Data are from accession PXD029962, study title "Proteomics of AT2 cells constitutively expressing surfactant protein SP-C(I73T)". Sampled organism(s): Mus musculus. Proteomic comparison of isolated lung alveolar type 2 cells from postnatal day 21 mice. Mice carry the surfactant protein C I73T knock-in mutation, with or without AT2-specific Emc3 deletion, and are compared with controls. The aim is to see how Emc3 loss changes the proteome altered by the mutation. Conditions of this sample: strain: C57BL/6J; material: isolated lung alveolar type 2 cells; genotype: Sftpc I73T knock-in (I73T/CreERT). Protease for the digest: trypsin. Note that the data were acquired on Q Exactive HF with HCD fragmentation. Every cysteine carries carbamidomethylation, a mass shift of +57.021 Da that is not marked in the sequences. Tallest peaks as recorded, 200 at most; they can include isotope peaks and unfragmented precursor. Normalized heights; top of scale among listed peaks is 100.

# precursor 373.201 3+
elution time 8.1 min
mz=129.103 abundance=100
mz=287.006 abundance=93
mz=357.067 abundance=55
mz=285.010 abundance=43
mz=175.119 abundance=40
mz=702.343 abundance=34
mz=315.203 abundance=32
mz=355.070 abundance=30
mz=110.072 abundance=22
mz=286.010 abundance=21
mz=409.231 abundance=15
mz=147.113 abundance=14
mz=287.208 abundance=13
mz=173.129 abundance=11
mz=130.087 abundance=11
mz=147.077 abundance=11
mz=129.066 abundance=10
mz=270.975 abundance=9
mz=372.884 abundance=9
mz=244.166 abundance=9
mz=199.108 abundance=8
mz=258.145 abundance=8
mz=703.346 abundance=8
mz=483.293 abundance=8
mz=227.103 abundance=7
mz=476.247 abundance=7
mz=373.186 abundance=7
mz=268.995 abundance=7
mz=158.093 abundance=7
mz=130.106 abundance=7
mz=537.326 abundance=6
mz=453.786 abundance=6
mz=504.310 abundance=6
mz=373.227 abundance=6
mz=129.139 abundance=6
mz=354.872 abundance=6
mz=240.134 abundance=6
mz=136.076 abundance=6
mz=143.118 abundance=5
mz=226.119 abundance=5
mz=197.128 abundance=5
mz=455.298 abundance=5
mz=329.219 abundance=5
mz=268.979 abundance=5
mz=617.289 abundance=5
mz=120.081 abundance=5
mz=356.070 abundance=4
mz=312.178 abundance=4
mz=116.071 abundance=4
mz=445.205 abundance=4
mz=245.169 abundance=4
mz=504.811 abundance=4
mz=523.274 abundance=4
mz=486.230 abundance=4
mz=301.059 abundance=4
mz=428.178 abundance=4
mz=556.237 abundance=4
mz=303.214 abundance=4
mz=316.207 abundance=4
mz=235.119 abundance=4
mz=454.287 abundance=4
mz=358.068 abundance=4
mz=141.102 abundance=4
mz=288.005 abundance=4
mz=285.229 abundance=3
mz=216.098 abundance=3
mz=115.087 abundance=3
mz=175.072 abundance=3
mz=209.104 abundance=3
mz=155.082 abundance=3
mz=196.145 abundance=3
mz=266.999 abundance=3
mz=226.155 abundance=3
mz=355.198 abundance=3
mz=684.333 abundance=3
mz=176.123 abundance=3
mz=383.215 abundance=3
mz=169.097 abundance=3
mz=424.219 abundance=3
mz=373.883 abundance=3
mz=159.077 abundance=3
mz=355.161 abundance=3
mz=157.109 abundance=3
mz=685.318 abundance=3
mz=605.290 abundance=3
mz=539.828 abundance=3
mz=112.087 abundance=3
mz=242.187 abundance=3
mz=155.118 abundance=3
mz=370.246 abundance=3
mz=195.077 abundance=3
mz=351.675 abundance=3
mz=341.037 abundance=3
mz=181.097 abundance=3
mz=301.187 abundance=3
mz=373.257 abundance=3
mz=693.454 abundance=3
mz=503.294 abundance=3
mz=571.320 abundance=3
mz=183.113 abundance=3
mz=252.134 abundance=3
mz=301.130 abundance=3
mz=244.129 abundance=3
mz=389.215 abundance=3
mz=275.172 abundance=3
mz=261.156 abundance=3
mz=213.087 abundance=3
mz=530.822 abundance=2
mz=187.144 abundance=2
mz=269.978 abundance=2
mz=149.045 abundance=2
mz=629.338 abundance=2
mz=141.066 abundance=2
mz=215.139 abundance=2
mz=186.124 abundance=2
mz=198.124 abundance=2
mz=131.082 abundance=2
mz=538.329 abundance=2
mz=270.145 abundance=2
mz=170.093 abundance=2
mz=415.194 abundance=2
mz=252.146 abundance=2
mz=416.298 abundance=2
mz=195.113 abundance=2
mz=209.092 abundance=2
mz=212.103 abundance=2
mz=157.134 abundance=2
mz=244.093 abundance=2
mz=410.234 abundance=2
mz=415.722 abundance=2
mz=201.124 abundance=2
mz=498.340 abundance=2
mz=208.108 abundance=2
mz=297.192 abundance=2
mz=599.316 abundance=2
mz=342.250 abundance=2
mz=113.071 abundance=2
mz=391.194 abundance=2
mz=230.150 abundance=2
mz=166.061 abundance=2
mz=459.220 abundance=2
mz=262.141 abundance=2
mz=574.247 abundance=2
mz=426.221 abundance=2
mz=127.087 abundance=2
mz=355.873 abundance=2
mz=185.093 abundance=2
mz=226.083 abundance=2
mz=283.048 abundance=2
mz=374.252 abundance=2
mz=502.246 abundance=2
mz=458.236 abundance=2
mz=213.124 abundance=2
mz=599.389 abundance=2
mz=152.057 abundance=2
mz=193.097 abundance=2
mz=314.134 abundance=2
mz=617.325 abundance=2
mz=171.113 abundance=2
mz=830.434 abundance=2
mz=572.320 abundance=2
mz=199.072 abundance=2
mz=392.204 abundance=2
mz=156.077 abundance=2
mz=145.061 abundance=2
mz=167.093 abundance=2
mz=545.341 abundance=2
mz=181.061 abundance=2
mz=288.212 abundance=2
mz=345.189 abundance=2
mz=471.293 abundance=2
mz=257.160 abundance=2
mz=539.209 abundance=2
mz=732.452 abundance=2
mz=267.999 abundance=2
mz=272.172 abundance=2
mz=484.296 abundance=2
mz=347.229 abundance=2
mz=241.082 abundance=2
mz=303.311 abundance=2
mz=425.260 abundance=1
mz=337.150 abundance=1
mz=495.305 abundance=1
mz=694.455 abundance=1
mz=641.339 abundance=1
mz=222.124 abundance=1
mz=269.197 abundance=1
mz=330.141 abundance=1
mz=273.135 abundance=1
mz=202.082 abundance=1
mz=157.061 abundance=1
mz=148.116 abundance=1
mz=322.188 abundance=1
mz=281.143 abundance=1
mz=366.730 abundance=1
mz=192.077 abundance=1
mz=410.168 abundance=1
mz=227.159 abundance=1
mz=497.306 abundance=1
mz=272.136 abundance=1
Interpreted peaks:
y1-H2O	129.103
y6	702.343
y1	147.113
y1-NH3	130.087
a2	147.077
y2-NH3	258.145
y6 iso1	703.346
y4	476.247
y1-H2O iso1	130.106
b2	175.072
y6-H2O	684.333
y6-NH3	685.318
y5	605.290
y6++	351.675
y3	389.215
y2	275.172
b3-H2O	270.145
y3++	195.113
y7++	415.722
y4-NH3	459.220
y4-H2O	458.236
y7	830.434
y2-H2O	257.160
b2-H2O	157.061
y1 iso1	148.116
Potential peptides:
* SSLKPESNQK (90%)
Share of listed intensity explained: 21%
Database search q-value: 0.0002
Protein match: Uncharacterized protein C1orf87 homolog (Gm12695, A2AGB2)
Location: 91-100
Taxon: Mus musculus
Residues the ladder does not order: none